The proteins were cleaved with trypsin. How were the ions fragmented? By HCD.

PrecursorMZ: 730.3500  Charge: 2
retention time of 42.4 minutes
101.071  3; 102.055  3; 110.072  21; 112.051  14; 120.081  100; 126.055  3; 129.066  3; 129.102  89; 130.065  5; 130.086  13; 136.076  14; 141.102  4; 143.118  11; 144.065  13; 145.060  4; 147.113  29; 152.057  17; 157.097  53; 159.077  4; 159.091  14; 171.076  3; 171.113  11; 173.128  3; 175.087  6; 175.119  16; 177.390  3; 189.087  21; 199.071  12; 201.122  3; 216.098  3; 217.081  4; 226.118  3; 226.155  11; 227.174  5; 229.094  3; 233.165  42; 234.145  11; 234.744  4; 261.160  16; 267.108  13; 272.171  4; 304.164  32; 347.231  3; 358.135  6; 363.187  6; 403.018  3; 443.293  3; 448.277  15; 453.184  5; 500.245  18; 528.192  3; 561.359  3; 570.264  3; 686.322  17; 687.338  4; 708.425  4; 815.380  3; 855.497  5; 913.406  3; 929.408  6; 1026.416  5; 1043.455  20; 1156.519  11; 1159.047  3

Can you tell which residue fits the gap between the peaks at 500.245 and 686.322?
The interval measures 186.077 and matches tryptophan (W), residue mass 186.079.

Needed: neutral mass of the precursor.
1458.685 Da = 2 × (m/z − 1.00728).

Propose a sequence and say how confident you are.
1. [+43.0058]-IFINNEWHESK	99%

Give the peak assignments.
147.11: y1 | 234.15: y2 | 363.19: y3 | 500.25: y4 | 686.32: y5 | 815.38: y6 | 929.41: y7 | 1043.46: y8 | 1156.52: y9 | 157.10: b1 | 304.16: b2 | 130.09: y1-17 | 1026.42: y8-17 | 570.26: y9-17(2+) | 129.10: a1 | 189.09: int ES-28 | 199.07: int ES-18 | 217.08: int ES | 229.09: int NN | 233.17: int FI-28 | 261.16: int FI | 267.11: int HE | 358.14: int NNE | 453.18: int EWH | 102.06: imm E | 110.07: imm H | 120.08: imm F | 159.09: imm W

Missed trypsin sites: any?
Count: 0.

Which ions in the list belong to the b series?
b1 and b2.

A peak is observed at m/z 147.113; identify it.
m/z 147.113 is identified as y1, representing the last residue (K), charge 1+.